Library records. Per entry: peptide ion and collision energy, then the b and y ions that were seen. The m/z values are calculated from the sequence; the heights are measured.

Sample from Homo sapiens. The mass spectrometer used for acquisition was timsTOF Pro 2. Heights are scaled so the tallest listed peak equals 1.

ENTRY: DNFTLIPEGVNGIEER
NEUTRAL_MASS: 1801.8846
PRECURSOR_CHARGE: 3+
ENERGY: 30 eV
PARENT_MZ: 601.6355
304.162 -> I=0.70 "y2"
359.180 -> I=0.69 "y6^2+"
377.146 -> I=0.47 "b3"
433.204 -> I=0.11 "y3"
478.193 -> I=0.55 "b4"
501.746 -> I=0.62 "y9^2+"
546.288 -> I=0.54 "y4"
550.273 -> I=0.43 "y10^2+"
591.277 -> I=0.40 "b5"
603.310 -> I=0.33 "y5"
704.361 -> I=0.59 "b6"
717.353 -> I=1.00 "y6"
816.421 -> I=0.41 "y7"
1002.485 -> I=0.35 "y9"
1099.538 -> I=0.44 "y10"

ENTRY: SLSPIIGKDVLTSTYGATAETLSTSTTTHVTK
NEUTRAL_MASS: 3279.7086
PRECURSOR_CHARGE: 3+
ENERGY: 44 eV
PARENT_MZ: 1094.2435
288.155 -> I=0.59 "b3"
638.841 -> I=0.88 "y12^2+"
787.431 -> I=0.26 "y7"
788.435 -> I=0.40 "b15^2+"
852.464 -> I=0.59 "b17^2+"
853.434 -> I=0.52 "y17^2+"
902.988 -> I=1.00 "b18^2+"
975.511 -> I=0.51 "y9"
1003.028 -> I=0.40 "b20^2+"
1029.005 -> I=0.70 "y20^2+"
1062.543 -> I=0.73 "y10"
1123.672 -> I=0.52 "b11"
1175.627 -> I=0.38 "y11"
1276.674 -> I=0.70 "y12"
1405.717 -> I=0.25 "y13"
1517.285 -> I=0.51 "b30^2+"

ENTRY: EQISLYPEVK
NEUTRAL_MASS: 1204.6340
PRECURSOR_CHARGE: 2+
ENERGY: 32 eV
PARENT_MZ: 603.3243
246.181 -> I=0.11 "y2"
258.108 -> I=0.07 "b2"
371.193 -> I=0.28 "b3"
375.224 -> I=0.14 "y3"
458.225 -> I=0.12 "b4"
472.277 -> I=0.75 "y4"
571.309 -> I=0.09 "b5"
635.340 -> I=0.78 "y5"
734.372 -> I=0.16 "b6"
748.424 -> I=0.19 "y6"
835.456 -> I=1.00 "y7"
948.540 -> I=0.22 "y8"

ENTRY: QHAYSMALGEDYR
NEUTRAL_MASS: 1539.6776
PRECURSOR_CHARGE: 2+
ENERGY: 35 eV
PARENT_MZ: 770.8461
266.125 -> I=1.00 "b2"
337.162 -> I=0.75 "b3"
338.182 -> I=0.81 "y2"
500.225 -> I=0.77 "b4"
639.273 -> I=0.86 "y5"
718.298 -> I=0.75 "b6"
752.357 -> I=0.76 "y6"
823.394 -> I=0.39 "y7"
954.435 -> I=0.33 "y8"
1041.467 -> I=0.31 "y9"
1088.483 -> I=0.45 "b10"
1203.510 -> I=0.57 "b11"
1204.530 -> I=0.40 "y10"

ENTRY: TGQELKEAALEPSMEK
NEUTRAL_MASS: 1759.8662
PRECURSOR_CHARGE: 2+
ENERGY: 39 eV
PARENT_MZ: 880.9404
416.178 -> I=0.56 "b4"
591.281 -> I=0.70 "y5"
833.407 -> I=0.33 "y7"
857.436 -> I=0.63 "b8"
904.444 -> I=0.67 "y8"
975.482 -> I=1.00 "y9"
1041.557 -> I=0.61 "b10"
1104.524 -> I=0.38 "y10"
1170.600 -> I=0.52 "b11"

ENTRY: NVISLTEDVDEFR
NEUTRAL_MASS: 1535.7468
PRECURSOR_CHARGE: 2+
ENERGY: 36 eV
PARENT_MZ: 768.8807
214.119 -> I=0.28 "b2"
322.187 -> I=0.39 "y2"
327.203 -> I=0.35 "b3"
414.235 -> I=0.29 "b4"
451.230 -> I=0.36 "y3"
527.319 -> I=0.24 "b5"
566.257 -> I=0.18 "y4"
628.366 -> I=0.32 "b6"
665.325 -> I=0.32 "y5"
757.409 -> I=0.25 "b7"
780.352 -> I=0.50 "y6"
872.436 -> I=0.14 "b8"
909.395 -> I=1.00 "y7"
1010.443 -> I=0.52 "y8"
1086.531 -> I=0.11 "b10"
1123.527 -> I=0.35 "y9"
1210.559 -> I=0.54 "y10"
1323.643 -> I=0.47 "y11"
1422.711 -> I=0.25 "y12"

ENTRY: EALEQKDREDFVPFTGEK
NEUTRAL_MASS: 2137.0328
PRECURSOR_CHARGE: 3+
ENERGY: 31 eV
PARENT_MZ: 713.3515
201.087 -> I=0.53 "b2"
276.155 -> I=0.31 "y2"
314.171 -> I=0.43 "b3"
434.225 -> I=0.45 "y4"
443.214 -> I=0.45 "b4"
520.258 -> I=0.57 "y9^2+"
550.273 -> I=0.55 "b9^2+"
581.293 -> I=0.47 "y5"
607.786 -> I=0.42 "b10^2+"
662.830 -> I=0.56 "y11^2+"
678.346 -> I=0.86 "y6"
681.320 -> I=0.77 "b11^2+"
699.367 -> I=0.17 "b6"
720.344 -> I=0.59 "y12^2+"
730.854 -> I=0.52 "b12^2+"
777.414 -> I=0.43 "y7"
779.381 -> I=1.00 "b13^2+"
784.391 -> I=0.49 "y13^2+"
814.394 -> I=0.51 "b7"
848.420 -> I=0.72 "y14^2+"
903.439 -> I=0.52 "b15^2+"
912.942 -> I=0.38 "y15^2+"
924.483 -> I=0.75 "y8"
931.950 -> I=0.11 "b16^2+"
969.484 -> I=0.42 "y16^2+"
970.495 -> I=0.23 "b8"
996.471 -> I=0.45 "b17^2+"
1168.552 -> I=0.34 "y10"
1214.565 -> I=0.31 "b10"
1460.702 -> I=0.28 "b12"

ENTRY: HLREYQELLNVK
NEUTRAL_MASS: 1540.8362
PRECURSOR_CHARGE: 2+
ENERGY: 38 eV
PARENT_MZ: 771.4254
246.181 -> I=0.52 "y2"
360.224 -> I=0.18 "y3"
407.251 -> I=1.00 "b3"
473.308 -> I=0.33 "y4"
699.357 -> I=0.38 "b5"
827.416 -> I=0.28 "b6"
956.458 -> I=0.45 "b7"
1006.557 -> I=0.08 "y8"
1069.542 -> I=0.31 "b8"
1182.627 -> I=0.19 "b9"

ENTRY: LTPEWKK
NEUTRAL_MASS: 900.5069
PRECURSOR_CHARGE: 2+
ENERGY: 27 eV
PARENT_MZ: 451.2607
215.139 -> I=0.06 "b2"
275.208 -> I=0.08 "y2"
441.234 -> I=0.07 "b4"
461.287 -> I=0.15 "y3"
590.330 -> I=0.09 "y4"
687.382 -> I=1.00 "y5"
788.430 -> I=0.08 "y6"